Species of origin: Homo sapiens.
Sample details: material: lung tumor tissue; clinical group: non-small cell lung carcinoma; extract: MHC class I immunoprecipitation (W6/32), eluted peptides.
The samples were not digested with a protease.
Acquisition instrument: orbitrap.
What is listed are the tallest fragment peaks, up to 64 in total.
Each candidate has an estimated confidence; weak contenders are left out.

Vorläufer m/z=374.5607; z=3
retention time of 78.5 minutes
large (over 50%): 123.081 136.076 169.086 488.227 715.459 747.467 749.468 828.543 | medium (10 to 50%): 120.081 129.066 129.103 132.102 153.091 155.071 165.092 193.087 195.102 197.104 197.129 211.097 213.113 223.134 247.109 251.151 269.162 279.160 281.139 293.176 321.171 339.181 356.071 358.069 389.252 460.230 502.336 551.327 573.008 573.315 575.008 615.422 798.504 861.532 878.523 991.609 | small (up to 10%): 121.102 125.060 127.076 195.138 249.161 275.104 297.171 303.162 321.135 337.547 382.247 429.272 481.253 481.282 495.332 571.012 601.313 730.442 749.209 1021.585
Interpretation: EIQQKILHL
Chance of being right: 90%
Calculated monoisotopic mass: 1120.6604 Da | Mass error: -0.2 ppm | Protein's organism: Homo sapiens | Observed mass: 1120.660 Da | Order taken from the database: E1-K5
Annotated peaks:
y1+ 132.10
y2-H2O+ 251.15
y2+ 269.16
y3+ 382.25
y4+ 495.33